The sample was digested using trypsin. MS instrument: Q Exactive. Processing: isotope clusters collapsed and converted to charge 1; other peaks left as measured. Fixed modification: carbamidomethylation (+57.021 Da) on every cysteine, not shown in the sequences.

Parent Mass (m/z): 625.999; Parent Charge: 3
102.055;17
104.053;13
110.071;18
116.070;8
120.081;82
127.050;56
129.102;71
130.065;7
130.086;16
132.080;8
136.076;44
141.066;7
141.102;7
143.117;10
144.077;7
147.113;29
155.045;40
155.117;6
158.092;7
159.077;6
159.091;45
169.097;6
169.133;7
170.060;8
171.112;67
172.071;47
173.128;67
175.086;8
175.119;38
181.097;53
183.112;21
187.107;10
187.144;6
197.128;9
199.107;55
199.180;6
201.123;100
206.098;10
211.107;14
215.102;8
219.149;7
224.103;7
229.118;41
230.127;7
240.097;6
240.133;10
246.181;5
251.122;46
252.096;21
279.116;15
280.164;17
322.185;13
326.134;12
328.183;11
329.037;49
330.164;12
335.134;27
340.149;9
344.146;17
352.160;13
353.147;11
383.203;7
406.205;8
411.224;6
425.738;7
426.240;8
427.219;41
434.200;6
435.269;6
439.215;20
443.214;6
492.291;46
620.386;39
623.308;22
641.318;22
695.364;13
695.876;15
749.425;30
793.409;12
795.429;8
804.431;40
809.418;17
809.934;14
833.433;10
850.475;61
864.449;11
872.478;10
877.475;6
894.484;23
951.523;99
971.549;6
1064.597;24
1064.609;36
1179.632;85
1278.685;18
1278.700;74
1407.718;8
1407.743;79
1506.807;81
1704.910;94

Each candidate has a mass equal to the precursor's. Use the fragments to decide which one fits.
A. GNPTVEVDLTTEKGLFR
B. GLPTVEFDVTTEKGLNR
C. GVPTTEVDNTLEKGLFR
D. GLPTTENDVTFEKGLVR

GNPTVEVDLTTEKGLFR, option A. Per candidate, the matched b and y ions number 17 for A, 2 for B, 6 for C and 2 for D.

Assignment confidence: 99%
Assigned peaks: 201.123 [internal TV]; 951.523 [y8]; 1704.910 [y15]; 1179.632 [y10]; 120.081 [immonium F]; 1506.807 [y13]; 1407.743 [y12]; 1278.700 [y11]; 171.112 [internal GL]; 173.128 [internal TV-28]; 850.475 [y7]; 199.107 [internal PT]; 181.097 [internal PT-18]; 172.071 [b2]; 492.291 [y4]; 427.219 [internal PTVE]; 229.118 [internal VE]; 804.431 [y14(2+)]; 155.045 [b2-17]; 620.386 [y5]; 175.119 [y1]; 1064.609 [y9]; 749.425 [y6]; 183.112 [internal TV-18]; 252.096 [b3-17]; 102.055 [immonium E]; 344.146 [internal EVD]; 211.107 [internal VE-18]; 322.185 [y2]; 352.160 [b4-18]; 695.364 [y12-18(2+)]; 330.164 [internal TVE]; 326.134 [internal EVD-18]; 328.183 [internal VEV]; 353.147 [b4-17]; 187.107 [internal VD-28]; 143.117 [internal GL-28]; 215.102 [internal VD]; 795.429 [y14-18(2+)]; 158.092 [y1-17]; 425.738 [y7(2+)]; 144.077 [a2]; 443.214 [internal VEVD]; 435.269 [y3]